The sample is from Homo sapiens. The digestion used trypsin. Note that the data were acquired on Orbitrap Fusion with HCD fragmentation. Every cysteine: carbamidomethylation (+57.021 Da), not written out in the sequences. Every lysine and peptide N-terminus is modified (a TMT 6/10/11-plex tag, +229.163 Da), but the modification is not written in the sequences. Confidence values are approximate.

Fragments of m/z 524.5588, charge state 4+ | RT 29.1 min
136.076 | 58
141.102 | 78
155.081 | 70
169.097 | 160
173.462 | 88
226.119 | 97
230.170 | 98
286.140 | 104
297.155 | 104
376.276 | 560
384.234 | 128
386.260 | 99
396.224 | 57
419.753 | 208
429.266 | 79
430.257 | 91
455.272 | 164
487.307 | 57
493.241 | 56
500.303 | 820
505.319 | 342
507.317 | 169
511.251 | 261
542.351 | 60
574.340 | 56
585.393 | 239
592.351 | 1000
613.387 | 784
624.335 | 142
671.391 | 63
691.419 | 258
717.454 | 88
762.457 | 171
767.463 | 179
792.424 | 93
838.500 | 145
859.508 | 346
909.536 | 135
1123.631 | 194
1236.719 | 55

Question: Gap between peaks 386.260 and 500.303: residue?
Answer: The spacing comes out at 114.043. That corresponds to asparagine (N), residue mass 114.043.

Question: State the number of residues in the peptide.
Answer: It contains 17 residues.

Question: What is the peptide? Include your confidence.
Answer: GVNLPGAAVDLPAVSEK, 99%

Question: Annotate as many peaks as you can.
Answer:
141.102,int PA-CO
155.081,int PG
169.097,int PA
226.119,int PGA
230.170,whole tag
286.140,int AVD
297.155,int PGAA
376.276,y1
386.260,b2
396.224,int PGAAV
430.257,y6^2+
487.307,y2-H2O
500.303,b3
505.319,y2
511.251,int PGAAVD
574.340,y3-H2O
585.393,a4
592.351,y3
613.387,b4
691.419,y4
762.457,y5
767.463,b6
838.500,b7
859.508,y6
909.536,b8
1123.631,b10
1236.719,b11

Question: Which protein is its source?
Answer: Pyruvate kinase PKM (PKM, P14618), residues 208 to 224.